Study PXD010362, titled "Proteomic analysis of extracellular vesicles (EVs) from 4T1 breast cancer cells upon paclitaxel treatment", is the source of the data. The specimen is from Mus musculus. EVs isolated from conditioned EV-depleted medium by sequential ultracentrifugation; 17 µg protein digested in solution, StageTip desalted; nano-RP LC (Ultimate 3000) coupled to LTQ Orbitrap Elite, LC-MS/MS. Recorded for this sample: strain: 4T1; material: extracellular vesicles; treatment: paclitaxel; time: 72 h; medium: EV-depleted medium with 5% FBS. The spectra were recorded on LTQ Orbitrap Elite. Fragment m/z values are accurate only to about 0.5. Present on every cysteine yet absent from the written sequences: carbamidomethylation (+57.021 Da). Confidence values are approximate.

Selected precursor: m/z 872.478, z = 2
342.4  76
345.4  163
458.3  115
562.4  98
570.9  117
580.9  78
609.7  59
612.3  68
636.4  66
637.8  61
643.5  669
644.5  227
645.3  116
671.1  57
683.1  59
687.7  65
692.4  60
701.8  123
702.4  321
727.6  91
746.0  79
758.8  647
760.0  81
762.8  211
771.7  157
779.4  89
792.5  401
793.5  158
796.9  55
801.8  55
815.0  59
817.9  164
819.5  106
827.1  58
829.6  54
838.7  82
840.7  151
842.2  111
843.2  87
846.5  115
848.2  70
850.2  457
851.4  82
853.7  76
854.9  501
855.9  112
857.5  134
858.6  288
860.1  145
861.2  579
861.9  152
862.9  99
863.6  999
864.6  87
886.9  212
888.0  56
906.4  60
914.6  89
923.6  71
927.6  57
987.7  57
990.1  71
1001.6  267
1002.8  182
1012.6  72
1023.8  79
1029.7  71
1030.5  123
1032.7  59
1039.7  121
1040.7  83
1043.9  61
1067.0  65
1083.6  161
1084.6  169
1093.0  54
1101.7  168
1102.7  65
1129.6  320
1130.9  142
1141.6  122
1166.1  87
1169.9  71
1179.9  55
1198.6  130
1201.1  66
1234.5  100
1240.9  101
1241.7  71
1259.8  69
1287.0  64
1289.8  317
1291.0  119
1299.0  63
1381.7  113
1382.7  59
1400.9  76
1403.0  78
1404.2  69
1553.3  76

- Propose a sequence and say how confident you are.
  EVILCKDQDGKIGLR (very strong, 99%)

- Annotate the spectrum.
  342.4: b3; 345.4: y3; 458.3: y4; 643.5: y6; 644.5: y6 isotope; 758.8: y7 or y13(2+); 858.6: b7; 863.6: precursor-H2O(2+); 1001.6: y9; 1002.8: y9 isotope; 1083.6: b9-H2O; 1084.6: b9-NH3; 1101.7: b9; 1102.7: b9 isotope; 1129.6: y10; 1141.6: b10-NH3; 1287.0: b11; 1289.8: y11; 1403.0: y12; 1404.2: y12 isotope

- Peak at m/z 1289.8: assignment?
  You are looking at y11 at m/z 1289.8, which corresponds to the last 11 residues (CKDQDGKIGLR), charge 1+.

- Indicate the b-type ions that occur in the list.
  b3, b7, b9 and b11.

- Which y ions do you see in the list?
  y3, y4, y6, y9, y10, y11 and y12.